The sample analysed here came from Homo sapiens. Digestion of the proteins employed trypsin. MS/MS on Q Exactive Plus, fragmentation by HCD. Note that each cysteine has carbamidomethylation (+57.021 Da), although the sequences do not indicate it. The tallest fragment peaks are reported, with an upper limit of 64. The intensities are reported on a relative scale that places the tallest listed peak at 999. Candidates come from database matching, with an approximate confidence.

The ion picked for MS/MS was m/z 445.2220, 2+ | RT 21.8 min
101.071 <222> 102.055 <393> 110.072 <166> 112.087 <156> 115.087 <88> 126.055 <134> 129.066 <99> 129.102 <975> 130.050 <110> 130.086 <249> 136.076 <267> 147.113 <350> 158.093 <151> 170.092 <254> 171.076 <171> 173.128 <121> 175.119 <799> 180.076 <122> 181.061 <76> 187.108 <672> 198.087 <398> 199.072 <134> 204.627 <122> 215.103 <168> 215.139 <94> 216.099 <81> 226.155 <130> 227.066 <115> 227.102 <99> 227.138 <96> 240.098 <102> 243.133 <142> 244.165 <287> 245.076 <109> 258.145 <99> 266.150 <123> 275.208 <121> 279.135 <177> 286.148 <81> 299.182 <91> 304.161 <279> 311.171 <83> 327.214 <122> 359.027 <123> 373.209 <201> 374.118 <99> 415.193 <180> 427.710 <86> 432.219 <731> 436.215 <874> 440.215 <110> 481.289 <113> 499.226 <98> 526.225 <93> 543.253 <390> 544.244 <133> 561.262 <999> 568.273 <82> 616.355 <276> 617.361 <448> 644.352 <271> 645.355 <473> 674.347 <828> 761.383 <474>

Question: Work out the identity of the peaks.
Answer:
101.071,a1
102.055,imm. E
112.087,imm. R-NH3
158.093,y1-NH3
175.119,y1
198.087,b2-H2O
199.072,b2-NH3
215.139,int LE-CO
216.099,b2
243.133,int LE
286.148,y2-H2O
304.161,y2
311.171,b3-H2O
415.193,y3-NH3
432.219,y3
436.215,parent-H2O++
440.215,b4-H2O
543.253,y4-H2O
561.262,y4
568.273,b5-H2O
674.347,y5
761.383,y6

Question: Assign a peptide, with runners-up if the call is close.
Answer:
- QSLEQER [0.99]

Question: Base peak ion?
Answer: The peak at m/z 561.262 is assigned to y4, which represents the last 4 residues (EQER), charge 1+.

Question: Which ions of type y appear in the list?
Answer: y1, y2, y3, y4, y5 and y6.

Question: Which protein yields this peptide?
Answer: MYND-type zinc finger-containing chromatin reader ZMYND8 (ZMYND8, Q9ULU4), residues 994 to 1000.